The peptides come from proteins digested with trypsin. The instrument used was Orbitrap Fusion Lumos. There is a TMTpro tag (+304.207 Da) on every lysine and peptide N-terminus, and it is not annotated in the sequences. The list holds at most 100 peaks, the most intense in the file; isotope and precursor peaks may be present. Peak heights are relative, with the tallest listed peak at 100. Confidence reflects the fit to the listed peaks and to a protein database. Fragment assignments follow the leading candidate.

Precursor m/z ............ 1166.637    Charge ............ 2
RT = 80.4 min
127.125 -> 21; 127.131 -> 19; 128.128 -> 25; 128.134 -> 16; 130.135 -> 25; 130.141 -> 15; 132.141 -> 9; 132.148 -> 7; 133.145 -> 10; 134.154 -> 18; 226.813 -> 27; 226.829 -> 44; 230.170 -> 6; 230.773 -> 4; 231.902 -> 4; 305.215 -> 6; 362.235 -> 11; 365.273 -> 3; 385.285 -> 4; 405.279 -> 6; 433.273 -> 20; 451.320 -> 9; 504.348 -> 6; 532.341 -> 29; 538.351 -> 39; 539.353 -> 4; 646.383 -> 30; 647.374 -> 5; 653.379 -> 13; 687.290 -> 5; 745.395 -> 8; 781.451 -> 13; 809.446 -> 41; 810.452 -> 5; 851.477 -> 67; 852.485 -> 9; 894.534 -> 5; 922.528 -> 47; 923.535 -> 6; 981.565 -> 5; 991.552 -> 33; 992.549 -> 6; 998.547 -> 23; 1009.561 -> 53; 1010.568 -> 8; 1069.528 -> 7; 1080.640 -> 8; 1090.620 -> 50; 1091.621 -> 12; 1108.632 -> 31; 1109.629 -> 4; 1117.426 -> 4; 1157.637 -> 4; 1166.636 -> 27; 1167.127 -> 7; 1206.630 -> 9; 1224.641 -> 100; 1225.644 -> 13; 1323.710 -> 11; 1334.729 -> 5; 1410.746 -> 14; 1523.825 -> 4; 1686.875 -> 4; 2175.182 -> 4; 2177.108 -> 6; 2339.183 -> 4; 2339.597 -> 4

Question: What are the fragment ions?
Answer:
451.32 y1
538.35 y2
653.38 y3
851.48 y5
998.55 y6
1224.64 y8
1323.71 y9
1410.75 y10
1523.83 y11
1686.88 y12
362.24 b1
433.27 b2
532.34 b3
646.38 b4
809.45 b5
922.53 b6
1009.56 b7
1108.63 b8
1334.73 b10
1206.63 y8-H2O
991.55 b7-H2O
1090.62 b8-H2O
405.28 a2
504.35 a3
781.45 a5
894.53 a6
981.57 a7
1080.64 a8
1157.64 parent-H2O^2
1166.64 parent^2
305.22 whole tag
127.13 tag reporter
127.13 tag reporter
128.13 tag reporter
128.13 tag reporter
130.14 tag reporter
130.14 tag reporter
132.14 tag reporter
132.15 tag reporter
133.15 tag reporter
134.15 tag reporter
539.35 y2 M+1
810.45 b5 M+1
852.49 y5 M+1
923.54 b6 M+1
992.55 b7-H2O M+1
1010.57 b7 M+1
1091.62 b8-H2O M+1
1109.63 b8 M+1
1225.64 y8 M+1

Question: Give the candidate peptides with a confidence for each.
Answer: GAVNYLSVPEFPTDSK, probability 99%

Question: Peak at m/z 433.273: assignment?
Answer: The identity of the m/z 433.273 peak is b2: the first 2 residues (GA), charge 1+.

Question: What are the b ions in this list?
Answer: b1, b2, b3, b4, b5, b6, b7, b8 and b10.